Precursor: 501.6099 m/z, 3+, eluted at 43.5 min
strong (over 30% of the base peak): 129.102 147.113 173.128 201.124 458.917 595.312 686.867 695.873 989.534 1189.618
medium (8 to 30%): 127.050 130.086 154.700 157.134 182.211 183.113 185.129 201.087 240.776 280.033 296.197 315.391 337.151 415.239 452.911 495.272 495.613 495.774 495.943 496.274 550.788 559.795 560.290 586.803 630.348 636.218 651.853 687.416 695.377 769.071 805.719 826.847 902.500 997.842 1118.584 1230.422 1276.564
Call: LSIAESNTPRSSIK (confident)
Mass error: -1.4 ppm
Explained intensity: 67%
Bonds covered: 8 of 13
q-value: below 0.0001
Precursor neutral mass: 1501.808 Da
Residues the ladder does not order: N7-T8, P9-I13
Annotated peaks: 595.312 = y11²⁺; 173.128 = a2; 201.124 = b2; 147.113 = y1; 1189.618 = y11; 695.873 = y13²⁺+i; 129.102 = y1-H2O; 989.534 = y9; 559.795 = y10²⁺; 651.853 = y12²⁺; 130.086 = y1-NH3; 496.274 = b5-H2O; 695.377 = y13²⁺; 495.943 = parent-H2O³⁺+i; 1118.584 = y10; 687.416 = y6; 495.774 = y9²⁺+i; 495.272 = y9²⁺; 201.087 = internal-AE; 183.113 = b2-H2O; 902.500 = y8; 550.788 = y10-H2O²⁺; 157.134 = internal-IA-CO; 495.613 = parent-H2O³⁺; 296.197 = b3-H2O; 586.803 = y11-NH3²⁺; 185.129 = internal-IA

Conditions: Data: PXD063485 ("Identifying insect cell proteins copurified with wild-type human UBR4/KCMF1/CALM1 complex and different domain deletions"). The sample was taken from Trichoplusia ni. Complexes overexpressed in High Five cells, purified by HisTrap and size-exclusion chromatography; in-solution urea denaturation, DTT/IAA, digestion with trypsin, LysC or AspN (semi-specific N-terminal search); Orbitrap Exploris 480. Recorded for this sample: strain: High Five cells; material: purified recombinant human UBR4/KCMF1/CALM1 complex with copurified insect proteins; extract: HisTrap affinity and size-exclusion purification. Digestion: trypsin. MS/MS on Orbitrap Exploris 480, fragmentation by HCD.